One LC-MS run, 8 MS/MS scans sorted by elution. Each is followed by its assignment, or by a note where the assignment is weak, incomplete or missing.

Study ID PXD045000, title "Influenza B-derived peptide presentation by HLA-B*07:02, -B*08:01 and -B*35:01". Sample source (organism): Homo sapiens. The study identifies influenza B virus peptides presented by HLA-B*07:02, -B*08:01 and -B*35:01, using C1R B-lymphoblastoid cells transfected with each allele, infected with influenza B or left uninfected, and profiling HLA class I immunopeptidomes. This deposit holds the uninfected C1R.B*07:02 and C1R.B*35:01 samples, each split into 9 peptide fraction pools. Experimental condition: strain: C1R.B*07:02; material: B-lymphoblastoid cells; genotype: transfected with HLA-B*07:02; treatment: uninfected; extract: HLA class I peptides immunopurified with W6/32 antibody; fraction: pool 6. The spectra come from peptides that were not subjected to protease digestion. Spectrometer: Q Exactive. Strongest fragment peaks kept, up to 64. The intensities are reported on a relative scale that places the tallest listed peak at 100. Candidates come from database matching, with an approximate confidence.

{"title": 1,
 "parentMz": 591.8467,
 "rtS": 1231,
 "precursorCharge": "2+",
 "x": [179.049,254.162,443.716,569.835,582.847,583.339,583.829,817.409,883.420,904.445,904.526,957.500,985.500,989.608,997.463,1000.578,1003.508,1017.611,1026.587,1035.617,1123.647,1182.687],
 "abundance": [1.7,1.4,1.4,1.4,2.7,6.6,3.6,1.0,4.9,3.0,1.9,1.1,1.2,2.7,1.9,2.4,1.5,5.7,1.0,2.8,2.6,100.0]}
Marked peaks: 1026.587 -> y9, 254.162 -> b2, 904.526 -> b8, 1017.611 -> b9, 1000.578 -> b9-NH3, 989.608 -> a9, 582.847 -> p-H2O²⁺, 583.339 -> p-NH3²⁺, 1182.687 -> p
Likeliest peptide: RPRKTGHALF (confidence 90%)

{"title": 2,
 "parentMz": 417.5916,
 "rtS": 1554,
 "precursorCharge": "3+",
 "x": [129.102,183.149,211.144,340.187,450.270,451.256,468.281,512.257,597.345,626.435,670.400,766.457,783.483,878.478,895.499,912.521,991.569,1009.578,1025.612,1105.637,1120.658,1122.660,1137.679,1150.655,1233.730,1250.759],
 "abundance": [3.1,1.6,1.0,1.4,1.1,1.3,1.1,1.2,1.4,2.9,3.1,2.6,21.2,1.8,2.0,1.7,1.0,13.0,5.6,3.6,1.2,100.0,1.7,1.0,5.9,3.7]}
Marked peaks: 783.483 -> y6, 912.521 -> y7, 1025.612 -> y8, 1122.660 -> y9, 468.281 -> b4, 766.457 -> y6-NH3, 895.499 -> y7-NH3, 1105.637 -> y9-NH3, 450.270 -> b4-H2O, 451.256 -> b4-NH3, 1250.759 -> p, 183.149 -> int PI-CO, 211.144 -> int PI, 340.187 -> int PIE
Likeliest peptide: KPIEPRRELL (confidence 90%)

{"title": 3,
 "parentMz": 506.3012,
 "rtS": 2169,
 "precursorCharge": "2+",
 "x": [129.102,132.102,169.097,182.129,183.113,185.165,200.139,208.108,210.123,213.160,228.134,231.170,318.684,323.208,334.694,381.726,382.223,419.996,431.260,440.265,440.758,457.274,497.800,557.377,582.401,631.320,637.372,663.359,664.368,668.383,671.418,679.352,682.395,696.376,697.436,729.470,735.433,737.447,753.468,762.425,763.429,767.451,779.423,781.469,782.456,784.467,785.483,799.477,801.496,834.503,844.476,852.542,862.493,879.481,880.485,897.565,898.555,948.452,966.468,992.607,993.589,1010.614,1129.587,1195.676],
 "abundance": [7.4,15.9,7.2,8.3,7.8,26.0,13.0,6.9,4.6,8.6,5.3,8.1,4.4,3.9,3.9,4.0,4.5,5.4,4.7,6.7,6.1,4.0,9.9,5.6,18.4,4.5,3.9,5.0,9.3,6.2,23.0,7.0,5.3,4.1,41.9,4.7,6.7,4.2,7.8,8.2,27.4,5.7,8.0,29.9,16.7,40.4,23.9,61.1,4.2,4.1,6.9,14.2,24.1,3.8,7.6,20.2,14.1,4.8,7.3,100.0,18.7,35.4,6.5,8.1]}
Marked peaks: 132.102 -> y1, 697.436 -> y6, 784.467 -> y7, 228.134 -> b2, 696.376 -> b6, 440.758 -> b8²⁺, 210.123 -> b2-H2O, 679.352 -> b6-NH3, 862.493 -> b8-H2O, 200.139 -> a2, 668.383 -> a6
Likeliest peptide: QVSPQRIAL (confidence 95%)

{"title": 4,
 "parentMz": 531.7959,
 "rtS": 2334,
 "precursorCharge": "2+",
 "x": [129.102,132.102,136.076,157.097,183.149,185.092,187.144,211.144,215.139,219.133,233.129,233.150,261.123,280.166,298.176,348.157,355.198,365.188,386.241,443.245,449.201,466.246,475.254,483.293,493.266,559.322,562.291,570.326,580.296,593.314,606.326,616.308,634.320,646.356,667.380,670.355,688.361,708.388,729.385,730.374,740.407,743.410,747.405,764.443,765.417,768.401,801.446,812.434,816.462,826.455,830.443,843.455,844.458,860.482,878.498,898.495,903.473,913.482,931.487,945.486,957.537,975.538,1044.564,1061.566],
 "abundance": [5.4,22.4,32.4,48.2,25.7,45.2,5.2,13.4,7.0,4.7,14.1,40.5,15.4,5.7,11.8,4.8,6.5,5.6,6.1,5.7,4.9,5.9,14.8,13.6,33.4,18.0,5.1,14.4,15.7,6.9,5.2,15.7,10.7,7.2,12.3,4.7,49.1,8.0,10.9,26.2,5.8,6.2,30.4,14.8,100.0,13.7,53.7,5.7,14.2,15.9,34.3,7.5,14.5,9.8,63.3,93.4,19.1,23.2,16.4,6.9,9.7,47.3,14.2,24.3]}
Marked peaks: 132.102 -> y1, 233.150 -> y2, 493.266 -> y4, 580.296 -> y5, 708.388 -> y6, 765.417 -> y7, 878.498 -> y8, 975.538 -> y9, 185.092 -> b2, 298.176 -> b3, 355.198 -> b4, 483.293 -> b5, 570.326 -> b6, 667.380 -> b7, 830.443 -> b8, 931.487 -> b9, 466.246 -> b9²⁺, 215.139 -> y2-H2O, 475.254 -> y4-H2O, 562.291 -> y5-H2O, 747.405 -> y7-H2O, 860.482 -> y8-H2O, 957.537 -> y9-H2O, 280.166 -> b3-H2O, 812.434 -> b8-H2O, 913.482 -> b9-H2O, 157.097 -> a2, 183.149 -> int PI-CO, 211.144 -> int PI, 348.157 -> int SPY, 386.241 -> int IGKS, 449.201 -> int SPYT, 136.076 -> imm Y
Likeliest peptide: SPIGKSPYTL (confidence 99%)
Likely also present: YPLESRPSL/2 at m/z 531.29, with 219.133 -> y2, 261.123 -> b2, 559.322 -> y5, 688.361 -> y6, 801.446 -> y7, 898.495 -> y8

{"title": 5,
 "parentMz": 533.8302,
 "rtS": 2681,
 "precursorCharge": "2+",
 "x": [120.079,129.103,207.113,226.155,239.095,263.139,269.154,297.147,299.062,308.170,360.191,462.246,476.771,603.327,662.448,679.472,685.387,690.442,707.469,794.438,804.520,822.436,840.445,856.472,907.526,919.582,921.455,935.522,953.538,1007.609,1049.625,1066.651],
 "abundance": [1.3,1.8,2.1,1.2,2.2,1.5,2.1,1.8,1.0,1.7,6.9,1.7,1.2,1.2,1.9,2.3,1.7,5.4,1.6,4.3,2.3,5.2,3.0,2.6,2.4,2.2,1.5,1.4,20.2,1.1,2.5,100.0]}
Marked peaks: 263.139 -> y2, 360.191 -> y3, 707.469 -> b6, 804.520 -> b7, 690.442 -> b6-NH3, 679.472 -> a6, 1066.651 -> p
Likeliest peptide: RPLARLPML (confidence 60%) or LARRLPPPF (confidence 10%) or something unlisted (confidence 30%)
Another sequence also explains some of the peaks.

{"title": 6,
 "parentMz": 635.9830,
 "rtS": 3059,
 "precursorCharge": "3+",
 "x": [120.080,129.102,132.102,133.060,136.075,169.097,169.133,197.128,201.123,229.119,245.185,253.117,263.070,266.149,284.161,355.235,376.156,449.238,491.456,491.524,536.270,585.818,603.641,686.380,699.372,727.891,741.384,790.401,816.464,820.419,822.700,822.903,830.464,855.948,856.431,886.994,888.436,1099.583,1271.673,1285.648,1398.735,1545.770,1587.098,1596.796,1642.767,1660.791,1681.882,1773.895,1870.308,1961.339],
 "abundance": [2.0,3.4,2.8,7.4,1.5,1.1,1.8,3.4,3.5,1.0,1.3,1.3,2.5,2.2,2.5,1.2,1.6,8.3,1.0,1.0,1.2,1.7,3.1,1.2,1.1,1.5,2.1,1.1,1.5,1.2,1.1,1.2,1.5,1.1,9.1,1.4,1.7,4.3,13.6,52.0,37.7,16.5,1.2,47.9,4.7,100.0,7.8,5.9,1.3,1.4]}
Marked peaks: 133.060 -> y1, 1099.583 -> b9, 585.818 -> b10²⁺, 1285.648 -> b11, 1398.735 -> b12, 1545.770 -> b13, 1660.791 -> b14, 1773.895 -> b15, 229.119 -> y2-NH3, 1596.796 -> b14-CH4SO, 1642.767 -> b14-H2O, 201.123 -> int SI, 263.070 -> int M[Oxidation]D, 376.156 -> int DIM[Oxidation]
Likeliest peptide: RESSIRQLEADIM[Oxidation]DIN (confidence 90%)

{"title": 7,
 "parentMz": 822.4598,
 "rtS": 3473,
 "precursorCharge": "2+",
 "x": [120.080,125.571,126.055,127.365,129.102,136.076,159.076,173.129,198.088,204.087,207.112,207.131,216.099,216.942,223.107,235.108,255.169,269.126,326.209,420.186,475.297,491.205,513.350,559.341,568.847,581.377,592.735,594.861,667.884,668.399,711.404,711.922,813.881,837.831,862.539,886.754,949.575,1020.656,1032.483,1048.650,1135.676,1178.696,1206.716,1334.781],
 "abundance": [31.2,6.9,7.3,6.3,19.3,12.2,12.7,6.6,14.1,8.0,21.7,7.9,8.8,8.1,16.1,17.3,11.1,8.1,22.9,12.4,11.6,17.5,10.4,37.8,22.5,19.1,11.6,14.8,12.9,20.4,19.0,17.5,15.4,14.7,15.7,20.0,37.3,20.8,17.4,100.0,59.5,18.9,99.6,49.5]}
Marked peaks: 223.107 -> y2, 581.377 -> b5, 862.539 -> b8, 949.575 -> b9, 475.297 -> b9²⁺, 1048.650 -> b10, 1135.676 -> b11, 1206.716 -> b12, 1334.781 -> b13, 667.884 -> b13²⁺, 711.404 -> b14²⁺, 420.186 -> y4-H2O, 559.341 -> b11-H2O²⁺, 594.861 -> b12-H2O²⁺, 1020.656 -> a10, 159.076 -> int AS, 198.088 -> int QS-H2O, 207.112 -> int SF-CO, 216.099 -> int QS, 235.108 -> int SF, 120.080 -> imm F
Likeliest peptide: TPLLRPLASVSAQSFG (confidence 99%)

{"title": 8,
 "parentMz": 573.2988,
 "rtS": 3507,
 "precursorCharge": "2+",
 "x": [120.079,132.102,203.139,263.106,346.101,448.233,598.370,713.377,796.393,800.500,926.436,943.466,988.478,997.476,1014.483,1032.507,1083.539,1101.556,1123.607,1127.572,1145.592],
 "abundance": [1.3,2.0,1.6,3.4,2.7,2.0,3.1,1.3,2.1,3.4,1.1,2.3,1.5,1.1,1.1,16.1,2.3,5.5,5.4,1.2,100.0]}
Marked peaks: 132.102 -> y1, 203.139 -> y2, 713.377 -> b7, 943.466 -> b9, 1014.483 -> b10, 796.393 -> b8-H2O, 926.436 -> b9-NH3, 997.476 -> b10-NH3, 1145.592 -> p
Likeliest peptide: APGVQM[Oxidation]ITEAL (confidence 85%) or something unlisted (confidence 15%)